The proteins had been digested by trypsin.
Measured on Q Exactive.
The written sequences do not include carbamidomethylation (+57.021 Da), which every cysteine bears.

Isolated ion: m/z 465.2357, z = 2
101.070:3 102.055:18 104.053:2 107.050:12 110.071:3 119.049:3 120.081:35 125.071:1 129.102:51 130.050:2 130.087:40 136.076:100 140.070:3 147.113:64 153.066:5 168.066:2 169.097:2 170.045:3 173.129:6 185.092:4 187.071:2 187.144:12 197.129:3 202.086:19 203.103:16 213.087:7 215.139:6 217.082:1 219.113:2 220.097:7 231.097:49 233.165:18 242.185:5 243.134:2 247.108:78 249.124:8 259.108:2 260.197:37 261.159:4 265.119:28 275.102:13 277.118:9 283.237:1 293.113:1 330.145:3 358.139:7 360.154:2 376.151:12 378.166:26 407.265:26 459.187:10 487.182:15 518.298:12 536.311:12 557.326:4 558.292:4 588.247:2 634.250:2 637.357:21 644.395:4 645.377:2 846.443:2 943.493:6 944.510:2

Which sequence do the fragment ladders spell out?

Precursor: m/z 465.2357; charge: 2+; neutral mass: 928.457 Da.

From the C-terminus, the y series, with water plus one proton (19.018) as its origin:
y1 147.113: +128.095 = K
y2 260.197: +113.084 = L/I
y3 407.265: +147.068 = F
y4 536.311: +129.046 = E
y5 637.357: +101.046 = T
The whole peptide (MH+) lies 292.11 above the last y ion, matching a gap that may be E + Y (this step gives no order)

Sequence with mass gaps: <292.11>TEFLK. L is written for L/I.

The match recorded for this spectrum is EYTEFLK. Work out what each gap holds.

EY weighs 292.106, for the gap of 292.11.
Whole peptide: calculated 928.454 Da, measured 928.457.

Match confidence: 0.99
Matched peaks: y1 = 147.11; y2 = 260.20; y3 = 407.27; y4 = 536.31; y5 = 637.36; b2 = 293.11; y1-H2O = 129.10; y1-NH3 = 130.09; y2-H2O = 242.19; y4-H2O = 518.30; b2-H2O = 275.10; b3-H2O = 376.15; a1 = 102.06; a2 = 265.12; int TE-CO = 203.10; int TE-H2O = 213.09; int TE = 231.10; int FL-CO = 233.17; int EF-CO = 249.12; int EF-H2O = 259.11; int FL = 261.16; int EF = 277.12; int TEF-H2O = 360.15; int TEF = 378.17; immonium F = 120.08; immonium Y = 136.08